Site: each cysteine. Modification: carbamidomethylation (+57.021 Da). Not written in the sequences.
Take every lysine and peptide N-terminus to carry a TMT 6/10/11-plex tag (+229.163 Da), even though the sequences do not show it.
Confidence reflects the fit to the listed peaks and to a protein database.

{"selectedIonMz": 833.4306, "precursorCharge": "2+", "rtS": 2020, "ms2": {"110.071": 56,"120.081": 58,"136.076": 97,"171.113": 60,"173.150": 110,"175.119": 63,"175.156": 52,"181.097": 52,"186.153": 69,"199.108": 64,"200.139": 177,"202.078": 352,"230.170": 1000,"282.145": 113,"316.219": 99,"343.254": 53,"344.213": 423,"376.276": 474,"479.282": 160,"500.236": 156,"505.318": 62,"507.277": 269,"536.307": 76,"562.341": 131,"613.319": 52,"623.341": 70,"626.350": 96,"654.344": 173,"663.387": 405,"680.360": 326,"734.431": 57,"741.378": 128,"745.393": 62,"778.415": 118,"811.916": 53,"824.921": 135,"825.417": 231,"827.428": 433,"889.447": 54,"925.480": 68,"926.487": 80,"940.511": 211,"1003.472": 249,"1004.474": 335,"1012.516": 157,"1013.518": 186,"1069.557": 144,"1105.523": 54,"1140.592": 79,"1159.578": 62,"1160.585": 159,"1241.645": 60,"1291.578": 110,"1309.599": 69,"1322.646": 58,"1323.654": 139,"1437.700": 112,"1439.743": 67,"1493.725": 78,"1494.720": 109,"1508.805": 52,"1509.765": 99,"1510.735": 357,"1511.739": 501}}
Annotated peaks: immonium F 120.081 | immonium Y 136.076 | tag ion 230.170 | a1+ 316.219 | b1+ 344.213 | y1+ 376.276 | a2+ 479.282 | y2+ 505.318 | b2+ 507.277 | y3+ 562.341 | a3+ 626.350 | b3+ 654.344 | y4+ 663.387 | b4+ 741.378 | y5+ 778.415 | parent-NH3++ 824.921 | parent-NH3++ isotope 825.417 | y6+ 925.480 | y6+ isotope 926.487 | b6+ 1003.472 | y7+ 1012.516 | y7+ isotope 1013.518 | y8+ 1159.578 | y9+ 1322.646
Best candidate: NYFSFDTGEK, near certain
Calculated monoisotopic mass: 1664.8452 Da; Mass error: +0.9 ppm; Intensity explained: 48%; Cleavages seen: 9 of 9; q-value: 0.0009; Cleavage: one end was not made by the enzyme; Order not shown by the fragments: none

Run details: organism=Chryseobacterium sp. P567. The proteins were cleaved with trypsin. Fragmentation was carried out by HCD, with Orbitrap Exploris 480 as the instrument.